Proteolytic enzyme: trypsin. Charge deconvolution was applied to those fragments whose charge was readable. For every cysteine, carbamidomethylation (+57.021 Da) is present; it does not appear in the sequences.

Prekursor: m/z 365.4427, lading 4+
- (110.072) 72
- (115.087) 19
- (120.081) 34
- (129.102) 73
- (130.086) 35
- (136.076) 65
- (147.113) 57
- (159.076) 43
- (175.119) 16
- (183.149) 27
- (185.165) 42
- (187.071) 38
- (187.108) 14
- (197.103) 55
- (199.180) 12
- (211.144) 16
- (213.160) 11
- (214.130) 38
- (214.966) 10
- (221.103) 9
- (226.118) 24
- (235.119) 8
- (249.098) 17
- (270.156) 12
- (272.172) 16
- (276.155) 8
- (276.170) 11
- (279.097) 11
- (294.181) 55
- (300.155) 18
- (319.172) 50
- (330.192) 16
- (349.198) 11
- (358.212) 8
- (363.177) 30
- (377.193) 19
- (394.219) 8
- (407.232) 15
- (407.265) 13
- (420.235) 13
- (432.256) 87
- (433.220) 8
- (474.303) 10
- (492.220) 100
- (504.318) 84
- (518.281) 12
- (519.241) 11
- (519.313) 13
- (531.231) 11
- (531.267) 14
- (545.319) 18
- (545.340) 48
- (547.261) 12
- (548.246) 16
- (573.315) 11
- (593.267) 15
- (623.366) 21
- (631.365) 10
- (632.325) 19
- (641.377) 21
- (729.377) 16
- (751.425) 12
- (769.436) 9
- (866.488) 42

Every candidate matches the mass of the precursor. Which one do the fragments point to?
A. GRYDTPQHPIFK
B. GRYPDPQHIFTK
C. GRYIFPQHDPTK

Candidate A.

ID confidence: almost certain, 99%
Matched peaks:
| m/z | ion |
|---|---|
| 110.072 | immonium H |
| 120.081 | immonium F |
| 129.102 | y1-H2O |
| 130.086 | y1-NH3 |
| 136.076 | immonium Y |
| 147.113 | y1 |
| 183.149 | int PI-CO |
| 197.103 | b2-NH3 |
| 211.144 | int PI |
| 214.130 | b2 |
| 226.118 | int PQ |
| 235.119 | int HP |
| 276.170 | y2-H2O |
| 279.097 | int YD |
| 294.181 | y2 |
| 349.198 | a3 |
| 358.212 | int PIF |
| 363.177 | int PQH |
| 377.193 | b3 |
| 407.265 | y3 |
| 492.220 | b4 |
| 504.318 | y4 |
| 573.315 | int PQHPI |
| 593.267 | b5 |
| 641.377 | y5 |
| 769.436 | y6 |
| 866.488 | y7 |